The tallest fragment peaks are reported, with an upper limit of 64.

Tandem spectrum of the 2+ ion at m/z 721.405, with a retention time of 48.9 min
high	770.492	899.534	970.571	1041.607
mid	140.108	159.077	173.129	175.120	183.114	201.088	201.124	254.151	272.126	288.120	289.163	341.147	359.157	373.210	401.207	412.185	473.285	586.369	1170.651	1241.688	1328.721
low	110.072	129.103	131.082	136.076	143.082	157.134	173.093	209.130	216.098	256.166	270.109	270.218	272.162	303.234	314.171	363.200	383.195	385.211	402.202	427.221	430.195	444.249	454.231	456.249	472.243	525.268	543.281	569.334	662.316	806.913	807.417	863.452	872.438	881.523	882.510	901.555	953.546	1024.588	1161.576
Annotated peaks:
* 175.120 = y1 +R
* 289.163 = y2 +N
* 473.285 = y3 +K(prop)
* 586.369 = y4 +L
* 770.492 = y5 +K(prop)
* 899.534 = y6 +E
* 970.571 = y7 +A
* 1041.607 = y8 +A
* 1170.651 = y9 +E
* 1241.688 = y10 +A
* 1328.721 = y11 +S
* 201.124 = b2 +LS
* 272.162 = b3 +A
* 401.207 = b4 +E
* 472.243 = b5 +A
* 543.281 = b6 +A
* 881.523 = y6-H2O
* 882.510 = y6-NH3
* 953.546 = y7-NH3
* 1024.588 = y8-NH3
* 183.114 = b2-H2O
* 254.151 = b3-H2O
* 383.195 = b4-H2O
* 454.231 = b5-H2O
* 525.268 = b6-H2O
* 173.129 = a2
* 373.210 = a4
* 444.249 = a5
* 131.082 = int. SA-CO
* 143.082 = int. AA
* 159.077 = int. SA
* 173.093 = int. AE-CO
* 201.088 = int. AE
* 270.109 = int. SAE-H2O
* 272.126 = int. AEA
* 288.120 = int. SAE
* 314.171 = int. EK(prop)
* 359.157 = int. SAEA
* 385.211 = int. AEK(prop)
* 456.249 = int. AAEK(prop)
Putative IDs:
1) LSAEAAEK(prop)LK(prop)NR | fairly confident, 90%
Chemical formula: C62H108N18O21; Monoisotopic mass: 1440.7936 Da; Share of listed intensity explained: 82%; Backbone bonds with an ion: 11 of 11; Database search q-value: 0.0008; Protein match: DNA replication licensing factor MCM5 (MCM5, P33992); Position in protein: 574-585; Observed mass: 1440.795 Da

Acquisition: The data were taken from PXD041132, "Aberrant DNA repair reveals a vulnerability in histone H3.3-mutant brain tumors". The sample analysed here came from Homo sapiens. The sample: strain: U2OS; material: cells (histone gel bands from total extract). The digest was prepared with trypsin. Instrument: Q Exactive HF; fragmentation: HCD.